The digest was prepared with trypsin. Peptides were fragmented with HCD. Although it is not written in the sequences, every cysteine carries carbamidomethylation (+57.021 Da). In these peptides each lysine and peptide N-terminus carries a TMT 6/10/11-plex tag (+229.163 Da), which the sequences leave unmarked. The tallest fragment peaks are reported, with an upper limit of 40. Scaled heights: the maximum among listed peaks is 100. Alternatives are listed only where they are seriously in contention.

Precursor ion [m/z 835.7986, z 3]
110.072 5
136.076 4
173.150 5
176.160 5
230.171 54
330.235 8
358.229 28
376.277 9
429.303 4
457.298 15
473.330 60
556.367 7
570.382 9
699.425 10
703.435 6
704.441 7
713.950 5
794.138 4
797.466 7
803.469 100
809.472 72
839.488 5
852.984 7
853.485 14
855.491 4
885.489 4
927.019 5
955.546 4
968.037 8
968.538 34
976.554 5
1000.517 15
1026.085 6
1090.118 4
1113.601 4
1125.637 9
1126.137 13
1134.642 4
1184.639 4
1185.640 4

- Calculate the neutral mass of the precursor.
  2504.374 Da, where the mass equals 3 times (m/z − 1.00728).

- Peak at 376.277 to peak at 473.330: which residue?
  The gap is 97.053, which matches proline (P), residue mass 97.053.

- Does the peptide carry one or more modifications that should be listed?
  Yes, it is modified: phosphorylation on T13.

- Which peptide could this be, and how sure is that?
  QVLEGEDIAYKFT(+79.97)PK, near certain, 99%

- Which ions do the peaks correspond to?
  376.28 y1 +K
473.33 y2 +P
358.23 b1 +Q
457.30 b2 +V
570.38 b3 +L
699.43 b4 +E
885.49 b6 +GE
1000.52 b7 +D
1113.60 b8 +I
1184.64 b9 +A
852.98 b11 2+ +YK
556.37 y3-H3PO4
703.44 y4-H3PO4
704.44 y8-H3PO4 2+
968.04 b13-H3PO4 2+
330.24 a1
429.30 a2
136.08 Imm-Y
230.17 cleaved tag
853.49 b11 2+ M+1
1185.64 b9 M+1